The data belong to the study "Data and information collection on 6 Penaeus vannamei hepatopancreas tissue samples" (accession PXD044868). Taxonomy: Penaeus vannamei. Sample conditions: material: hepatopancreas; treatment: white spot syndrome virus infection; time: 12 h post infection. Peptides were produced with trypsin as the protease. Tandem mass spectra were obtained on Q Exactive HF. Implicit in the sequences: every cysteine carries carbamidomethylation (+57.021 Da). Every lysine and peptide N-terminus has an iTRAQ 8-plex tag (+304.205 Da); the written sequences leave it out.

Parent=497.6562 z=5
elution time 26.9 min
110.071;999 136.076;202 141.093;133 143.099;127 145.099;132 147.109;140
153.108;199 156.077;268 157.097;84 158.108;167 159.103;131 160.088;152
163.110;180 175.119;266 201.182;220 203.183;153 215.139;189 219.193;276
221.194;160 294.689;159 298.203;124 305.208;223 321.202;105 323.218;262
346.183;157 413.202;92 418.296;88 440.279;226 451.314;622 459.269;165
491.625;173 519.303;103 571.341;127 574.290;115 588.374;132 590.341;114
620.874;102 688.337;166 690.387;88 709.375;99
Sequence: LEGQNHYALVTEHNDLGGGR
Confidence: probable
Theoretical neutral mass: 2483.2460 Da
Organism: Penaeus vannamei
Peak labels: 110.071 (imm H), 136.076 (imm Y), 175.119 (y1), 346.183 (y4), 413.202 (y8^2), 418.296 (b1), 459.269 (y5), 574.290 (y6), 688.337 (y7)